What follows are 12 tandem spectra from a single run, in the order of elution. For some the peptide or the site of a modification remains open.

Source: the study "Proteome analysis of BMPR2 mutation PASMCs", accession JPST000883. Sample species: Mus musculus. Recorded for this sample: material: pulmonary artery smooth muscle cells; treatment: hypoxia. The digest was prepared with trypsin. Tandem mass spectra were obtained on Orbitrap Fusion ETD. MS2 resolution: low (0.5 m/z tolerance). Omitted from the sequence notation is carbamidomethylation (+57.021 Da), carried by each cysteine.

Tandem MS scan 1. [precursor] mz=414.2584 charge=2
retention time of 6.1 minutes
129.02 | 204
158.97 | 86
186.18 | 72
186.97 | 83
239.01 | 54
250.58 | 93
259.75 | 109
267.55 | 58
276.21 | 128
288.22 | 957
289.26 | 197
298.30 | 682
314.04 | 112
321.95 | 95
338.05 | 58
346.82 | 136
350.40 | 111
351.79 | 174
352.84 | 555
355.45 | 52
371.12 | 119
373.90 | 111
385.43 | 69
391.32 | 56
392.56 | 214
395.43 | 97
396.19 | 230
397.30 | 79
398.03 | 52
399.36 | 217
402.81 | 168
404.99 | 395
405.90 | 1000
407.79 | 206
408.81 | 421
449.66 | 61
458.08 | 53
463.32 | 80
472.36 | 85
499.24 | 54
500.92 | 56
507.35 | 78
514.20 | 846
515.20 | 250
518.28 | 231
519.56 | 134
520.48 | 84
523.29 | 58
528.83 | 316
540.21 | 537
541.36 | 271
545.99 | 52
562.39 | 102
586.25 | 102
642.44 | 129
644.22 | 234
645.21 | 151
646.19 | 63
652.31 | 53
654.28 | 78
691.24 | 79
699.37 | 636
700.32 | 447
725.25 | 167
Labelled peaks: y2 +LR = 288.22, y4 +PE = 514.20, y5 +K = 642.44, y6 +G = 699.37, y6^2 = 350.40, b2 +KG = 186.18, b3 +K = 314.04, b5 +PE = 540.21, b5-NH3 = 523.29, precursor-H2O^2 = 404.99, y4 iso1 = 515.20
Putative peptide: KGKPELR (0.35); anything else (0.65)

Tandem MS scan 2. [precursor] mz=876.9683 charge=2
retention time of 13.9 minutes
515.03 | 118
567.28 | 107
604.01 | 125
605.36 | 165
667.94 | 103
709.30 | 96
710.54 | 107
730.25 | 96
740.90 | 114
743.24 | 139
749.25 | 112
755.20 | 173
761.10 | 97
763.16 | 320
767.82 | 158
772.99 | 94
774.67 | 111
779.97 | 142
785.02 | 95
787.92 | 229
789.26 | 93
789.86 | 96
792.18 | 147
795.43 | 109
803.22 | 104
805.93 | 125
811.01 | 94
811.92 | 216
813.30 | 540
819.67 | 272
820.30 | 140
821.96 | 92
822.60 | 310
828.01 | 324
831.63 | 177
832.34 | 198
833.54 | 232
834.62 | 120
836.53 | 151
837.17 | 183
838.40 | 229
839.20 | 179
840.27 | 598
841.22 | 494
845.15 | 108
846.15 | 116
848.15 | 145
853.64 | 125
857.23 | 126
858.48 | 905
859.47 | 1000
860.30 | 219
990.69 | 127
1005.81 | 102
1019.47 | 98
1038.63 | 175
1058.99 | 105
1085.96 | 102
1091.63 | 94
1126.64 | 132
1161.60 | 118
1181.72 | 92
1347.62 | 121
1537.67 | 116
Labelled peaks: no ion series assigned
Putative peptide: unassigned

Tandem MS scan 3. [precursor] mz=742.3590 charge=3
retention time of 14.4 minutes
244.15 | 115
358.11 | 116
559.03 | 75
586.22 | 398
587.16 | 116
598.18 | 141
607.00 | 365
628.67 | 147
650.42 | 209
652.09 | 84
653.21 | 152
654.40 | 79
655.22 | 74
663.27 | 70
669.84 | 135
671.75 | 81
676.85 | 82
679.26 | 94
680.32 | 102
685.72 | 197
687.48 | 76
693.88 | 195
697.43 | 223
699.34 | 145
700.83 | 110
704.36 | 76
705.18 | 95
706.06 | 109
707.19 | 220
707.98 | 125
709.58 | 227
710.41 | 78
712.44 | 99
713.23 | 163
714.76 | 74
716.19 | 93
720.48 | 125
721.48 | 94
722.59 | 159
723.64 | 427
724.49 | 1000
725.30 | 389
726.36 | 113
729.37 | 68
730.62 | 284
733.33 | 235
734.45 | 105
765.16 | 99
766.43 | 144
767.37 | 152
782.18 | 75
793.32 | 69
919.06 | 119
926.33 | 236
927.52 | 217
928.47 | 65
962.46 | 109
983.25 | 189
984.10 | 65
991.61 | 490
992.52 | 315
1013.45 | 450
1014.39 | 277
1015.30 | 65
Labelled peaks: y2 +PK = 244.15, y5 +FCK = 679.26, y6 +S = 766.43, y7 +C = 926.33, y8 +S = 1013.45, b6 = 793.32, b10^2 = 607.00, b11^2 +S = 650.42, b12^2 +C = 730.62, b16^2 = 991.61, b17^3 +P = 693.88, y8 iso1 = 1014.39
Putative peptide: HIRKEEGSFQSCSFCKPK (0.90)

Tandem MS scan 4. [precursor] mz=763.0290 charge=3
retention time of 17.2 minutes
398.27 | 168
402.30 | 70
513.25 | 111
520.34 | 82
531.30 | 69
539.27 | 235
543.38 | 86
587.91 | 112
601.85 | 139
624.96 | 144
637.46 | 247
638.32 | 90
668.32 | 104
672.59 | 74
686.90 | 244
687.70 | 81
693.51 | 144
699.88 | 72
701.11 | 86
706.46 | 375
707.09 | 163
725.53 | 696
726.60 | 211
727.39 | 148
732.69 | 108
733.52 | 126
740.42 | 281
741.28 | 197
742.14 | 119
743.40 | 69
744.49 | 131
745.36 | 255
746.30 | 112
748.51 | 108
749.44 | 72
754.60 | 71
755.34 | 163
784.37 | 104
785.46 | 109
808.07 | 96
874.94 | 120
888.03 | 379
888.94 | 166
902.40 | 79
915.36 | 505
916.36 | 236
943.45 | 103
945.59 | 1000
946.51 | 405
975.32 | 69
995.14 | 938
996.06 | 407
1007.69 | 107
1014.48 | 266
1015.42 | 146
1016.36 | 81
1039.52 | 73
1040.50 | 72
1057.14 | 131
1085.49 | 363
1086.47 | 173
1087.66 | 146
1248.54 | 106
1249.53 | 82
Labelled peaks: y3 +QVR = 402.30, y4 +H = 539.27, y5 +E = 668.32, y6 +S = 755.34, y7 +C = 915.36, y8 +V = 1014.48, y9 +A = 1085.49, y9^2 = 543.38, y10 +Y = 1248.54, y10^2 = 624.96, y11^2 +H = 693.51, y13^2 +TQ = 808.07, y14^2 +C = 888.03, y15^2 +D = 945.59, y16^2 +V = 995.14, y17^3 +K = 706.46, y18^3 +G = 725.53, b4 = 398.27, b5 +D = 513.25, b8 +CTQ = 902.40, b9 +H = 1039.52, b9^2 = 520.34, b10^2 +Y = 601.85, b11^2 +A = 637.46, b12^2 +V = 686.90, b15^2 +CSE = 874.94, b16^2 +H = 943.45, b17^2 +Q = 1007.69, b18^2 +V = 1057.14, y12-H2O^2 = 748.51, y7 iso1 = 916.36, y8 iso1 = 1015.42, y9 iso1 = 1086.47, y10 iso1 = 1249.53
Putative peptide: IGKVDCTQHYAVCSEHQVR (0.99)

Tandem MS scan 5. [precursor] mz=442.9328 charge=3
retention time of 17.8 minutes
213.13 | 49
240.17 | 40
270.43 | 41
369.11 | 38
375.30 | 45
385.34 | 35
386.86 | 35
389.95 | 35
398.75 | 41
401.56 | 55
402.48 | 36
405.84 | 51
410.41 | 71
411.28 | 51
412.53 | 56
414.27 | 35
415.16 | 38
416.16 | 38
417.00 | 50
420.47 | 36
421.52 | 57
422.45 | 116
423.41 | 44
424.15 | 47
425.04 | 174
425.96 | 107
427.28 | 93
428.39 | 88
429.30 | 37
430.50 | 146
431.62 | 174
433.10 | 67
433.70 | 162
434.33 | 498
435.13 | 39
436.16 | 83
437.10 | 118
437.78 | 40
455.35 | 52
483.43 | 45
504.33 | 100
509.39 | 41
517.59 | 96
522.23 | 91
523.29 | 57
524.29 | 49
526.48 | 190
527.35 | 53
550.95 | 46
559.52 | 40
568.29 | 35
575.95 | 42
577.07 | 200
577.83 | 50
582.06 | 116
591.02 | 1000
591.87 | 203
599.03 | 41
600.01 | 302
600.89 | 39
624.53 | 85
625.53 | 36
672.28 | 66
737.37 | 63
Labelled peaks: no ion series assigned
Putative peptide: unknown

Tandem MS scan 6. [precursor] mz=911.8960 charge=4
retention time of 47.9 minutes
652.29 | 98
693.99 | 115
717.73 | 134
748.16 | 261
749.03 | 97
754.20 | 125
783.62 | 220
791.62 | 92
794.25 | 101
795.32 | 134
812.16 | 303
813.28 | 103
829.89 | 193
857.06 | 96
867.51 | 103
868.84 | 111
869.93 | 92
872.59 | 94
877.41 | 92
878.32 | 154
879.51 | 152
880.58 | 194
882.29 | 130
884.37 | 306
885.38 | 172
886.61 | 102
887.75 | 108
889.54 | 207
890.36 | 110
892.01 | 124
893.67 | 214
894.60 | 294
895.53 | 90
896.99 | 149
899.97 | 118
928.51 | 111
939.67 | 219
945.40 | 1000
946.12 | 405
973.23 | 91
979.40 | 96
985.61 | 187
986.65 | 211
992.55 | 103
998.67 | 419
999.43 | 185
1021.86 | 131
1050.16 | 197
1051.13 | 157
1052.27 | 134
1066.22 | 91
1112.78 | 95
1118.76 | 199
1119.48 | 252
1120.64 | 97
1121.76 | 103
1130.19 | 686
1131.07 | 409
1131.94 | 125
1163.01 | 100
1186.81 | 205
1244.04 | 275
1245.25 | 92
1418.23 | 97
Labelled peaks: y8 = 939.67, y17^2 = 985.61, y18^2 +E = 1050.16, y19^2 +C = 1130.19, y20^2 +I = 1186.81, y24^3 = 945.40, y25^3 +C = 998.67, b5 = 652.29, b6 +C = 812.16, b6-H2O = 794.25, b6-NH3 = 795.32, b8-NH3 = 979.40, b6 iso1 = 813.28
Putative peptide: YQCSLCPSYNICEDCEAGPYTHDTNHVLLK (0.90)

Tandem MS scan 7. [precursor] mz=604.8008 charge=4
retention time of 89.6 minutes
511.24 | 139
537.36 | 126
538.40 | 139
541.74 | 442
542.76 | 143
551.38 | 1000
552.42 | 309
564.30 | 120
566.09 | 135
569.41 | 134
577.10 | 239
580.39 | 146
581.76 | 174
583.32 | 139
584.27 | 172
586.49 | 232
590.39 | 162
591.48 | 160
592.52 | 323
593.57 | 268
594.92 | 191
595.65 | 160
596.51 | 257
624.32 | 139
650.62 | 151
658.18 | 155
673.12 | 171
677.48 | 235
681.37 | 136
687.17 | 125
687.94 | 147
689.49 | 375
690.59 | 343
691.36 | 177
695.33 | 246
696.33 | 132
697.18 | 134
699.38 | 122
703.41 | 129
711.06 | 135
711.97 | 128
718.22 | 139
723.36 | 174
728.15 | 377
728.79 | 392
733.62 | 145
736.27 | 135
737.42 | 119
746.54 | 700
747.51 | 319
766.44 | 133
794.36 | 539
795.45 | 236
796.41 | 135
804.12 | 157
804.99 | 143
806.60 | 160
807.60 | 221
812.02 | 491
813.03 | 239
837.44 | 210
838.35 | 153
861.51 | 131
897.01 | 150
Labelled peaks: y9^2 = 551.38, y11^2 +YL = 689.49, y12^2 +N = 746.54, y13^2 +M = 812.02, y13^3 = 541.74, y14^2 +V = 861.51, y15^2 +A = 897.01, y18^3 +IYI = 728.15, b4 = 511.24, b5 +I = 624.32, b6 +A = 695.33, b7 +V = 794.36, b6 iso1 = 696.33, b7 iso1 = 795.45
Putative peptide: SFIYIAVMNYLPTMEFSHPR (0.90)

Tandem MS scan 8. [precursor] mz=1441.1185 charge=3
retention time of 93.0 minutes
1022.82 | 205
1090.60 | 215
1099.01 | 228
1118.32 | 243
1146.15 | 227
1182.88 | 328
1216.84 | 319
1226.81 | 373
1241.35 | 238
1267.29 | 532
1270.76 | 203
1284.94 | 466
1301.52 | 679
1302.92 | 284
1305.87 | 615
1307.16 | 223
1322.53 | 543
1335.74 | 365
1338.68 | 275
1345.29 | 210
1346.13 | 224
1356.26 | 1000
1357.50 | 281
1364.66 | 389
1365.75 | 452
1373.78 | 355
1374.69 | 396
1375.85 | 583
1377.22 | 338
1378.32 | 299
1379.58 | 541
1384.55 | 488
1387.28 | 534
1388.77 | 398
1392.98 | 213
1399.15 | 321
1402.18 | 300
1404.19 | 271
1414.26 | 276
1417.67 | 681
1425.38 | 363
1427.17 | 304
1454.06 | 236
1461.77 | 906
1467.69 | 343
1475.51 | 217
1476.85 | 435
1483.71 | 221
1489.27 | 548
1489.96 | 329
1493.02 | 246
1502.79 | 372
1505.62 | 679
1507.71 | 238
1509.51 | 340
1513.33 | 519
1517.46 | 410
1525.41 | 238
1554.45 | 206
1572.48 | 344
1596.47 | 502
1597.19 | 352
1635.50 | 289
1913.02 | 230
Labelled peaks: no ion series assigned
Putative peptide: unassigned

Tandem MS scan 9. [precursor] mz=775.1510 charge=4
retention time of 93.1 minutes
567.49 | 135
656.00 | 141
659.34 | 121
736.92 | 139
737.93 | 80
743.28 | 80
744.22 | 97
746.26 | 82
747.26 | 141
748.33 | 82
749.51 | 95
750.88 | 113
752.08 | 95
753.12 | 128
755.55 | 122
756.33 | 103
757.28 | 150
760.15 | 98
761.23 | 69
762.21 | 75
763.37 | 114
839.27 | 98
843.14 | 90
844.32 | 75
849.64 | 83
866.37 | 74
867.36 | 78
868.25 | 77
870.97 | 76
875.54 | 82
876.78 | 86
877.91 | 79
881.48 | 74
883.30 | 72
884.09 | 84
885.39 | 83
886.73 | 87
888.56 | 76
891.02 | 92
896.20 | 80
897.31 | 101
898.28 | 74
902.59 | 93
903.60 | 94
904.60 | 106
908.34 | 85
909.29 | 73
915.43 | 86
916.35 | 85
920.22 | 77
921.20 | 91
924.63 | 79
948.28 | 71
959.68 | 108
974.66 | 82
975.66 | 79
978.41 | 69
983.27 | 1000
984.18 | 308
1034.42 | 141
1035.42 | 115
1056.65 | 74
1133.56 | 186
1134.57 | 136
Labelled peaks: y5 = 659.34, y7 +LL = 885.39, y17^2 = 983.27, b9 = 1034.42, b10 +V = 1133.56, y15^2 or b16-H2O^2 = 884.09, b9 iso1 = 1035.42, b10 iso1 = 1134.57
Putative peptide: VMSEMLTELVPTQVEPADLELLQELNR (0.60); anything else (0.40)

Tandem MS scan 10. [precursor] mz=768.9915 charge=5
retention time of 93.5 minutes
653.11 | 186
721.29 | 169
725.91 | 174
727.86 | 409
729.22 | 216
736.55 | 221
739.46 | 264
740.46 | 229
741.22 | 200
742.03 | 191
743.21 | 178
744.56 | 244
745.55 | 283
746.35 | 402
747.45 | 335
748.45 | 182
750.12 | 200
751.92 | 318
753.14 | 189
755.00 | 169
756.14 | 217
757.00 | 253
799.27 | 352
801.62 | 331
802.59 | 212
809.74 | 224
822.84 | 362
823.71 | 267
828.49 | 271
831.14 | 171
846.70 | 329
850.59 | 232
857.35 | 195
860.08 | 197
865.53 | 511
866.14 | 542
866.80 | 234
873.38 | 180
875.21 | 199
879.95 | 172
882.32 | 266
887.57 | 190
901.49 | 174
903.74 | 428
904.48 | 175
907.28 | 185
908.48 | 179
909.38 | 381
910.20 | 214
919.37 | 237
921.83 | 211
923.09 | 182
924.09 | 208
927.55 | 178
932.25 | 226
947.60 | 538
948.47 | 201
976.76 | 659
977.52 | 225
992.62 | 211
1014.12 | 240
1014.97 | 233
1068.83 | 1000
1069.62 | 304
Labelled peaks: y6 = 744.56, y7 +E = 873.38, y19^3 = 727.86, y21^3 +LT = 799.27, y22^3 +A = 822.84, y23^3 +A = 846.70, y24^3 +G = 865.53, y25^3 +M = 909.38, y26^3 +D = 947.60, y27^3 +S = 976.76, y29^3 +YL = 1068.83
Putative peptide: VVDNPIYLSDMGAALTGAESHELQDVLEETNILKR (0.90)

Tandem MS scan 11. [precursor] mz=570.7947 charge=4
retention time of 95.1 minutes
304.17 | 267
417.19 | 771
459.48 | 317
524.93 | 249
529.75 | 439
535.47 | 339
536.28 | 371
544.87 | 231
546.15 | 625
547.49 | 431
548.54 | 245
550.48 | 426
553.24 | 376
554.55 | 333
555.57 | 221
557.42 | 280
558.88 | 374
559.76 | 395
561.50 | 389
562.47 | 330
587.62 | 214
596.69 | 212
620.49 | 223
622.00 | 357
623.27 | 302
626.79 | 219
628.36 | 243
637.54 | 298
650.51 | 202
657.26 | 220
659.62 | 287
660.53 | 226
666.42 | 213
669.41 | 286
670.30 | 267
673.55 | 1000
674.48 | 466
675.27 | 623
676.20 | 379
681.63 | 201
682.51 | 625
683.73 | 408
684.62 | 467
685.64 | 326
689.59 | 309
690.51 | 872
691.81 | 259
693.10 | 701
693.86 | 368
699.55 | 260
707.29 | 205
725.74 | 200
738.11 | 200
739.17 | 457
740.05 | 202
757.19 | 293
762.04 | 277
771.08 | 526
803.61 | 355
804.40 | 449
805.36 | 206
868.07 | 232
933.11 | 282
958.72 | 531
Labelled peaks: y2 +ER = 304.17, y3 +I = 417.19, y4 +E = 546.15, y5 +E = 675.27, y6 +E = 804.40, y10^2 = 626.79, b10^2 = 596.69, b12^2 +TA = 682.51, b13^2 +L = 739.17, b14^2 +E = 803.61, b15^2 +E = 868.07, y5-H2O = 657.26, y6 iso1 = 805.36
Putative peptide: LVMASLYHIYTALEEEIER (0.99)

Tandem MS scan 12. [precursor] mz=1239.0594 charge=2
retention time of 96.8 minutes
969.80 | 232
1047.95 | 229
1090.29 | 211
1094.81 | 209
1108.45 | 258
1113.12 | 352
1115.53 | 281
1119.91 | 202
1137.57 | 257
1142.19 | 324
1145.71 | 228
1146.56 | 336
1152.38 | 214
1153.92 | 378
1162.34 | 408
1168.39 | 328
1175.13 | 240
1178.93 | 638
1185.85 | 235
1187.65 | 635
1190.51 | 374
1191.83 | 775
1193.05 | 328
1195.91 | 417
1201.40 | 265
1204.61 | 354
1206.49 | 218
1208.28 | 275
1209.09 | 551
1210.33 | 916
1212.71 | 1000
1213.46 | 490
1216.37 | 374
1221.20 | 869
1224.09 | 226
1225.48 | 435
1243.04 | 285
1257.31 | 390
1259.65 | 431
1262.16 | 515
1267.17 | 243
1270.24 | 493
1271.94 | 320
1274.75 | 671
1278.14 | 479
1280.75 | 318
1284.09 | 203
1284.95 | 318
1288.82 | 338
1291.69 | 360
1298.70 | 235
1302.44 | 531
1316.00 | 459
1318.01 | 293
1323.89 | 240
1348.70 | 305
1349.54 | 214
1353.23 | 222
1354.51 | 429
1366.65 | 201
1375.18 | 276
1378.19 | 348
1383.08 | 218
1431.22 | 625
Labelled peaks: no ion series assigned
Putative peptide: not identified